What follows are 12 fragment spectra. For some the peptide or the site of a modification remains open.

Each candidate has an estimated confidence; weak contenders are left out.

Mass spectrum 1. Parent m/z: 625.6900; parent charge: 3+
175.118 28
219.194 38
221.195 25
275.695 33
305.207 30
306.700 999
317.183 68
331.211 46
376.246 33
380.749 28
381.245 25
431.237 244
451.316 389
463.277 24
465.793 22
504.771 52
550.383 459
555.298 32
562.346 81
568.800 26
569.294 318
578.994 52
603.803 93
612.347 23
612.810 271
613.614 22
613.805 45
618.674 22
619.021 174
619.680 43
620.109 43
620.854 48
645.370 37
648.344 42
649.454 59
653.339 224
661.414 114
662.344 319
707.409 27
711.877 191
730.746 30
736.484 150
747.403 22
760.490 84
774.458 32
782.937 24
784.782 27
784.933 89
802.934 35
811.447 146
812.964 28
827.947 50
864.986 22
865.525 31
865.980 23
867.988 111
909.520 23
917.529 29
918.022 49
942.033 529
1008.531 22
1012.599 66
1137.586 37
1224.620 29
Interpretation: (itraq8)-RGDIDFESVVK(itraq8) isolated at M+2
Probability correct: 99%
Species: Phaeodactylum tricornutum
Fragment matches:
- 550.383: y2
- 451.316: y1
- 662.344: b9(2+)
- 569.294: b7(2+)
- 612.810: b8(2+)
- 431.237: b5(2+)
- 653.339: b9-18(2+)
- 711.877: b10(2+)
- 619.021: p-18(3+)
- 736.484: y4
- 603.803: b8-18(2+)
- 317.183: b3(2+)
- 1012.599: y6
- 649.454: y3
- 504.771: b6(2+)
- 620.854: y8(2+)
- 1137.586: b7
- 275.695: y2(2+)
- 865.525: y5
- 1224.620: b8
- 612.347: y8-17(2+)
- 1008.531: b6

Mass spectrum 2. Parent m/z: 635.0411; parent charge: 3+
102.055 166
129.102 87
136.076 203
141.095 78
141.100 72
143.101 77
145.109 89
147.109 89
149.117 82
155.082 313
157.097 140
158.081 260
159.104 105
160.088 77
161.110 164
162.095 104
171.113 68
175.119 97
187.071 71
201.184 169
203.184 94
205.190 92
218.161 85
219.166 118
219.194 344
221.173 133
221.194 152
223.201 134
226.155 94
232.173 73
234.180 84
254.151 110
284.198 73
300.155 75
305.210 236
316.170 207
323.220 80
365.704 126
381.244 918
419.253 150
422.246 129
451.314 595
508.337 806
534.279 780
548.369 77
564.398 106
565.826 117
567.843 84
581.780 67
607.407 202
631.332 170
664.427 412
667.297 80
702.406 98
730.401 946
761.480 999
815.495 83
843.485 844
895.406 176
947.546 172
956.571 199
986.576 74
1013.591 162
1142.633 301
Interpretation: (itraq8)-NN(deam)PVLIGEPGVGK(itraq8)
Probability correct: 95%
Species: Phaeodactylum tricornutum
Fragment matches:
- 761.480: y5
- 730.401: b4
- 381.244: y5(2+)
- 843.485: b5
- 508.337: y2
- 534.279: b2
- 451.314: y1
- 664.427: y4
- 155.082: internal-PG
- 1142.633: b8
- 305.210: intact tag
- 607.407: y3
- 956.571: b6
- 947.546: y7
- 631.332: b3
- 102.055: immonium E
- 1013.591: b7
- 419.253: b1
- 157.097: internal-GV
- 254.151: internal-PGV
- 702.406: a4
- 129.102: internal-GV-28
- 815.495: a5
- 300.155: internal-IGE
- 284.198: internal-LIG
- 187.071: internal-GE
- 171.113: internal-IG

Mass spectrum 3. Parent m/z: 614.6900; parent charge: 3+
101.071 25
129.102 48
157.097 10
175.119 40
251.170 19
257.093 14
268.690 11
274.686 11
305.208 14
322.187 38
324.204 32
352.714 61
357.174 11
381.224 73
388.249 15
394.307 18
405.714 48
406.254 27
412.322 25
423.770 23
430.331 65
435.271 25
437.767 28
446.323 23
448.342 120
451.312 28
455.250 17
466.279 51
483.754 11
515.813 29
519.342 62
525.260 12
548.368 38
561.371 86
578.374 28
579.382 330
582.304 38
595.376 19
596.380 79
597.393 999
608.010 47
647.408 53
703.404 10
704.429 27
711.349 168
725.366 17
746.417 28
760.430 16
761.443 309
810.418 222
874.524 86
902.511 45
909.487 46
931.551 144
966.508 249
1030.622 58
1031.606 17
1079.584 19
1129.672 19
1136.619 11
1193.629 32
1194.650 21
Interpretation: (itraq8)-TLQGGIGVVEM(ox)LFR isolated at M+2
Probability correct: 99%
Species: Phaeodactylum tricornutum
Fragment matches:
- 761.443: b5
- 966.508: y8
- 810.418: y6
- 711.349: y5
- 931.551: b7
- 874.524: b6
- 519.342: b2
- 1030.622: b8
- 647.408: b3
- 405.714: y6(2+)
- 129.102: internal-GV-28
- 608.010: p-18(3+)
- 909.487: y7
- 902.511: y8-64
- 175.119: y1
- 582.304: y4
- 322.187: y2
- 1193.629: y11
- 746.417: y6-64
- 406.254: b1
- 704.429: b4
- 435.271: y3
- 101.071: immonium Q
- 1129.672: b9
- 1079.584: y9
- 455.250: y7(2+)
- 483.754: y8(2+)
- 1136.619: y10
- 157.097: internal-GV

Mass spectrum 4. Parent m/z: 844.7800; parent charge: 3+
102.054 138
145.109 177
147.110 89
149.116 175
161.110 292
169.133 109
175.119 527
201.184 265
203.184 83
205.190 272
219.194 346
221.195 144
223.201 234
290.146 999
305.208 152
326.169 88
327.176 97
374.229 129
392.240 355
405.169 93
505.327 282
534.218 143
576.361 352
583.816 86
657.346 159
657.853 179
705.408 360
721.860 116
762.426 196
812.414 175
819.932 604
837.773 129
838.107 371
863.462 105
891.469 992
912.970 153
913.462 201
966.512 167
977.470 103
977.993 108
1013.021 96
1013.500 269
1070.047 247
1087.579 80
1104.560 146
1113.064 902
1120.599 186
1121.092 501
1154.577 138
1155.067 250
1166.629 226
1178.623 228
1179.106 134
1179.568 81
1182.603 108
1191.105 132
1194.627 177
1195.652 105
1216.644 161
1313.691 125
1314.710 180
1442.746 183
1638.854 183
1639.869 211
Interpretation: (itraq8)-SLAEGEPVEFSIK(itraq8)EDDR isolated at M+3
Probability correct: 99%
Species: Phaeodactylum tricornutum
Fragment matches:
- 290.146: y2
- 891.469: b6
- 819.932: y11(2+)
- 175.119: y1
- 1121.092: b15(2+) M+1
- 838.107: p-17(3+)
- 705.408: b4
- 392.240: b1
- 576.361: b3
- 505.327: b2
- 1166.629: y7
- 1639.869: y11 M+1
- 762.426: b5
- 1120.599: b15(2+)
- 1442.746: y9
- 1638.854: y11
- 657.853: y8(2+) M+1
- 966.512: y5
- 1216.644: b9
- 657.346: y8(2+)
- 912.970: y13(2+)
- 534.218: y4
- 102.054: immonium E
- 837.773: p-18(3+)
- 1313.691: y8
- 977.470: y14(2+)
- 1013.021: y15(2+)
- 405.169: y3
- 326.169: internal-EPV
- 583.816: y7(2+)
- 1087.579: b8

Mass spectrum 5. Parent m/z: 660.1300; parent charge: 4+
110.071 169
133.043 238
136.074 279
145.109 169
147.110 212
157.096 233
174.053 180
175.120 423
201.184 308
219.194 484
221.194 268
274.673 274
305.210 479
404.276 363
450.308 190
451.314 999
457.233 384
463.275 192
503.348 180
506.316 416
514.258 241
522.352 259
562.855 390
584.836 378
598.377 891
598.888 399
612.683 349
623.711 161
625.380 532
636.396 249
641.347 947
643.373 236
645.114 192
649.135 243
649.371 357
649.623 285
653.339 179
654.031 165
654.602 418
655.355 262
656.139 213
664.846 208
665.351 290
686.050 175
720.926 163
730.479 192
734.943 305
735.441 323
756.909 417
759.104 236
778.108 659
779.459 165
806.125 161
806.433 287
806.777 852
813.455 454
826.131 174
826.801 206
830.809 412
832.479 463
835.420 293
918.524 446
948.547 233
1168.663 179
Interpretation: (itraq8)-SRPGVPILALC(cam)PFK(itraq8)ETSR isolated at M+1
Probability correct: 80%
Fragment matches:
- 598.377: b9(2+)
- 305.210: intact tag
- 813.455: y11(2+)
- 918.524: y13(2+)
- 175.120: y1
- 756.909: y10(2+)
- 506.316: b7(2+)
- 562.855: b8(2+)
- 584.836: y7(2+)
- 612.683: y13(3+)
- 735.441: b11(2+) M+1
- 734.943: b11(2+)
- 665.351: y8(2+) M+1
- 274.673: b2(2+)
- 133.043: immonium C(cam)
- 664.846: y8(2+)
- 1168.663: y7

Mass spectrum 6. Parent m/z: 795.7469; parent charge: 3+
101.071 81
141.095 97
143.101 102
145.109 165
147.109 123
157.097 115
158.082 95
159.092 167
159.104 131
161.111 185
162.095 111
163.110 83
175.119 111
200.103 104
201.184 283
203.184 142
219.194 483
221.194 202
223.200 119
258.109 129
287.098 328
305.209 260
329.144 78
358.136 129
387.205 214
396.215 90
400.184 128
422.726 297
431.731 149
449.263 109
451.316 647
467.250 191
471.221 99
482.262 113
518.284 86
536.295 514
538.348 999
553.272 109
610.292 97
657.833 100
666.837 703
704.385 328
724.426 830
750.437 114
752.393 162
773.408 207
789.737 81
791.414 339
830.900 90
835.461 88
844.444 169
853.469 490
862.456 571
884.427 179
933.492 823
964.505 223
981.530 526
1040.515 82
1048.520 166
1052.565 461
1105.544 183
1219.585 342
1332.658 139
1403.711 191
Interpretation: (itraq8)-GSSPASAADGNLAQEWSK(itraq8) isolated at M+1
Probability correct: 99%
Species: Phaeodactylum tricornutum
Fragment matches:
- 538.348: y2
- 724.426: y3
- 933.492: b8
- 451.316: y1
- 862.456: b7
- 981.530: y5
- 536.295: b3
- 853.469: y4
- 1052.565: y6
- 1219.585: b11
- 791.414: b6
- 704.385: b5
- 287.098: internal-DGN
- 305.209: intact tag
- 964.505: y5-17
- 773.408: b6-18
- 1403.711: b13
- 1105.544: b10
- 844.444: b7-18
- 159.092: immonium W
- 1048.520: b9
- 1332.658: b12
- 258.109: internal-QE
- 358.136: internal-ADGN
- 400.184: internal-DGNL
- 482.262: y5-18(2+)
- 449.263: b2
- 200.103: internal-AQ
- 835.461: y4-18
- 518.284: b3-18
- 101.071: immonium Q
- 789.737: p-17(3+)
- 329.144: internal-AQE

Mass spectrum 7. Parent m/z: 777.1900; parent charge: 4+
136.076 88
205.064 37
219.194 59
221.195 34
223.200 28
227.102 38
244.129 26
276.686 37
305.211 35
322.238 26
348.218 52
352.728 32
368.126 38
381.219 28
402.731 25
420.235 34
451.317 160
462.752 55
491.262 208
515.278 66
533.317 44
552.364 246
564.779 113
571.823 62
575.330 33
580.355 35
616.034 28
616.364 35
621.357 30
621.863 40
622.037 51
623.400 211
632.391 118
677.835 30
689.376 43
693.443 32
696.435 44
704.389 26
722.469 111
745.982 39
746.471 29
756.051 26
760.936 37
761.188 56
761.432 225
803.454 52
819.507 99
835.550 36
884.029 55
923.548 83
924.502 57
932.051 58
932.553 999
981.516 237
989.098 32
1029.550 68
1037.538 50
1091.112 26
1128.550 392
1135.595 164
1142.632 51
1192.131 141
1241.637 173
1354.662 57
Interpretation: (itraq8)-DLVEYGM(ox)IPEFVGRFPVIVATK(itraq8) isolated at M+1
Probability correct: 99%
Species: Phaeodactylum tricornutum
Fragment matches:
- 932.553: y14(2+)
- 1128.550: b7
- 552.364: y2
- 981.516: b6
- 761.432: b4
- 623.400: y3
- 1241.637: b8
- 1135.595: b17(2+)
- 451.317: y1
- 1192.131: b18(2+)
- 632.391: b3
- 722.469: y4
- 819.507: y12(2+)
- 136.076: immonium Y
- 923.548: y14-18(2+)
- 924.502: b5
- 761.188: p-64(4+) M+1
- 884.029: y13(2+)
- 622.037: y14(3+)
- 1037.538: b15(2+)
- 533.317: b2
- 696.435: y10(2+)
- 227.102: internal-PE
- 368.126: internal-YGM(ox)
- 205.064: internal-GM(ox)
- 760.936: p-64(4+)
- 276.686: y2(2+)
- 835.550: y5
- 305.211: intact tag
- 420.235: b1
- 989.098: y15(2+)
- 352.728: y4-18(2+)
- 1091.112: y17(2+)

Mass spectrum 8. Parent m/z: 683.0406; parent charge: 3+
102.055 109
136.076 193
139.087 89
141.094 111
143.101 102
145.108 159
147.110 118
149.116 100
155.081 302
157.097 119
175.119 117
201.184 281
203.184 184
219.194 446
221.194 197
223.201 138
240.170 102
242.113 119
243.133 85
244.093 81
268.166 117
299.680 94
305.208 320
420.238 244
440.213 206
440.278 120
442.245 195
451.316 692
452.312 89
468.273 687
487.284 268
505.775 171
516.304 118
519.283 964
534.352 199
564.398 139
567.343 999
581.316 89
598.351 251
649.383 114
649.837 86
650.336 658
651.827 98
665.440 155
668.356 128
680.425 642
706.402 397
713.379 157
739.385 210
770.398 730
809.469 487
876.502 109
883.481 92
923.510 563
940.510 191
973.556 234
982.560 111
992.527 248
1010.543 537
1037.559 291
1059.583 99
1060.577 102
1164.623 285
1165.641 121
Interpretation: (itraq8)-YVLQ(deam)NSPGLGDM(ox)K(itraq8)
Probability correct: 98%
Species: Phaeodactylum tricornutum
Fragment matches:
- 567.343: b2
- 519.283: y7(2+)
- 770.398: y4
- 451.316: y1
- 468.273: b1
- 680.425: b3
- 923.510: b5
- 1010.543: b6
- 809.469: b4
- 706.402: y4-64
- 155.081: internal-PG
- 1037.559: y7
- 1164.623: b8
- 487.284: y7-64(2+)
- 598.351: y2
- 992.527: b6-18
- 973.556: y7-64
- 440.213: internal-PGLGD
- 534.352: y2-64
- 442.245: y5(2+)
- 136.076: immonium Y
- 940.510: y6
- 713.379: y3
- 440.278: a1
- 242.113: internal-SPG
- 268.166: internal-PGL
- 649.383: y3-64
- 876.502: y6-64
- 299.680: y2(2+)
- 883.481: y5
- 243.133: internal-LQ(deam)
- 244.093: internal-Q(deam)N

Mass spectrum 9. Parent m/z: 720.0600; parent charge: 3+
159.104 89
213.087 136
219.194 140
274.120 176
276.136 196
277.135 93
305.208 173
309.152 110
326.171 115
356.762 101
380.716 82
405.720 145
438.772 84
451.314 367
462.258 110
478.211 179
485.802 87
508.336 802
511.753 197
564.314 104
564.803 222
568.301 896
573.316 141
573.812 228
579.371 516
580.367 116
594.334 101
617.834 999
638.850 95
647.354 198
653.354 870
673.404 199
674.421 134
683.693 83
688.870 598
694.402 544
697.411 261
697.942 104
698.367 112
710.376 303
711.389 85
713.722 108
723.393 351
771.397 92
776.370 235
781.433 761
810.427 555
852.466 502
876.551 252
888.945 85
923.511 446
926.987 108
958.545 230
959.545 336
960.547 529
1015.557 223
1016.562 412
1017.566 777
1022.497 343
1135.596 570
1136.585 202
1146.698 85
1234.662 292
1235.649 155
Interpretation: (itraq8)-SAM(ox)ISPDLVAASDAGK(itraq8) isolated at M+1
Probability correct: 99%
Species: Phaeodactylum tricornutum
Fragment matches:
- 508.336: y2
- 781.433: y5
- 1135.596: b8
- 810.427: b5
- 694.402: y4
- 579.371: y3
- 852.466: y6
- 923.511: y7
- 451.314: y1
- 723.393: b4
- 1022.497: b7
- 1234.662: b9
- 305.208: intact tag
- 326.171: internal-PDL
- 462.258: y7(2+)
- 713.722: p-18(3+)

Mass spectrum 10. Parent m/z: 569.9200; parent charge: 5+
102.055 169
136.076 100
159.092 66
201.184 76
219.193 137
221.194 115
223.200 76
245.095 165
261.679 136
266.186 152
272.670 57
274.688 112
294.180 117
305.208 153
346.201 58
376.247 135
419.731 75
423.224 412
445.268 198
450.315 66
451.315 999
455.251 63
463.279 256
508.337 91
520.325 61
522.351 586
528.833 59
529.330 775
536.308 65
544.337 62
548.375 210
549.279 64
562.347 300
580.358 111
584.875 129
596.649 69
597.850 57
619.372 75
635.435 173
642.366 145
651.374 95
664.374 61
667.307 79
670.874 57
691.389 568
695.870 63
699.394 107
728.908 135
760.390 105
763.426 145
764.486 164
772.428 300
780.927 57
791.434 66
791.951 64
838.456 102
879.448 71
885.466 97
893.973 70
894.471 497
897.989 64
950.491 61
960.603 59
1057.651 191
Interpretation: (itraq8)-ASVEFADK(itraq8)SPM(ox)PPVELAK(itraq8) isolated at M+1
Probability correct: 95%
Species: Phaeodactylum tricornutum
Fragment matches:
- 451.315: y1
- 529.330: y7(2+)
- 522.351: y2
- 691.389: b4
- 894.471: b11(2+)
- 423.224: internal-PPVE
- 772.428: b9(2+)
- 562.347: b3
- 463.279: b2
- 445.268: b2-18
- 1057.651: y7
- 635.435: y3
- 102.055: immonium E
- 245.095: internal-PM(ox)
- 305.208: intact tag
- 642.366: y9-18(2+)
- 763.426: b9-18(2+)
- 261.679: y2(2+)
- 376.247: b1
- 728.908: b8(2+)
- 294.180: internal-PPV
- 838.456: b5
- 885.466: b11-18(2+)
- 651.374: y9(2+)
- 667.307: internal-PM(ox)PPVE
- 619.372: y9-64(2+)
- 536.308: internal-PPVEL
- 544.337: b3-18
- 520.325: y7-18(2+)
- 960.603: y6

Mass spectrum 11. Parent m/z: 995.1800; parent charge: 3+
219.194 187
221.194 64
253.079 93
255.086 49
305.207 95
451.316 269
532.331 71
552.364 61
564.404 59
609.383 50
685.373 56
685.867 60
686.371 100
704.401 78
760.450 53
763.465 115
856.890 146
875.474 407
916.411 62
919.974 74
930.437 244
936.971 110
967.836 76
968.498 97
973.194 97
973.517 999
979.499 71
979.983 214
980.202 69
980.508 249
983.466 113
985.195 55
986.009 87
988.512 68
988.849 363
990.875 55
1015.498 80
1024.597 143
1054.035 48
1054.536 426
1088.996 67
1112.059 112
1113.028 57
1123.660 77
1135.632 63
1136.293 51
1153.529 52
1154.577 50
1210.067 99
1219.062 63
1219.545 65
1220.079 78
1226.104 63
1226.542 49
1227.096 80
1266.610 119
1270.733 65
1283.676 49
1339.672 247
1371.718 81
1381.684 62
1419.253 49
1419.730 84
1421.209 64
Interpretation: (itraq8)-NILDDPEASSNDHFVAM(ox)ELLK(itraq8) isolated at M+1
Probability correct: 99%
Species: Phaeodactylum tricornutum
Fragment matches:
- 973.517: p-64(3+)
- 1054.536: y16(2+)
- 875.474: b5
- 988.849: p-18(3+)
- 451.316: y1
- 930.437: b14(2+)
- 979.983: b15(2+)
- 856.890: b13(2+)
- 1024.597: y6
- 1266.610: b20(2+)
- 1112.059: y17(2+)
- 1210.067: b19(2+)
- 1015.498: b16(2+)
- 704.401: y9(2+)
- 1123.660: y7
- 532.331: b2
- 1088.996: b17(2+)
- 1270.733: y8
- 1226.104: y19(2+)
- 564.404: y2
- 760.450: b4
- 1153.529: b18(2+)
- 1154.577: b8-18

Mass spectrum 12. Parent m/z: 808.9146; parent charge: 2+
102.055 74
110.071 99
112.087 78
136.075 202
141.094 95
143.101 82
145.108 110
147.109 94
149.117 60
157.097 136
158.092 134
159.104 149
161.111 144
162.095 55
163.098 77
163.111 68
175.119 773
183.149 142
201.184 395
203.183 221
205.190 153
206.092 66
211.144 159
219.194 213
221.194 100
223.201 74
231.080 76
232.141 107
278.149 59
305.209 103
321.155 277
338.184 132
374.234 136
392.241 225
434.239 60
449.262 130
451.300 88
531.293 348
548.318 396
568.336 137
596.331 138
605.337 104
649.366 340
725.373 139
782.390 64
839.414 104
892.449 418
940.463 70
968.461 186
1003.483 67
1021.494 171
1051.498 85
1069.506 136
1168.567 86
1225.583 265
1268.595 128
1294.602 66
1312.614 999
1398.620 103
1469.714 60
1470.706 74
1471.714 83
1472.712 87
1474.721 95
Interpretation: (itraq8)-SGFEGGQ(deam)TPLYR
Probability correct: 99%
Species: Phaeodactylum tricornutum
Fragment matches:
- 175.119: y1
- 892.449: y8
- 548.318: y4
- 531.293: y4-17
- 649.366: y5
- 321.155: y2-17
- 1225.583: y11
- 392.241: b1
- 136.075: immonium Y
- 968.461: b7
- 1021.494: y9
- 211.144: internal-PL
- 183.149: internal-PL-28
- 725.373: b4
- 596.331: b3
- 568.336: a3
- 1069.506: b8
- 158.092: y1-17
- 338.184: y2
- 449.262: b2
- 839.414: b6
- 305.209: intact tag
- 1168.567: y10
- 1051.498: b8-18
- 112.087: immonium R-17
- 102.055: immonium E
- 940.463: a7
- 1003.483: y9-18
- 782.390: b5
- 434.239: y3-17

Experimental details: Organism of origin: Phaeodactylum tricornutum. The digest was prepared with trypsin. The experiment used LTQ Orbitrap Velos as its mass spectrometer.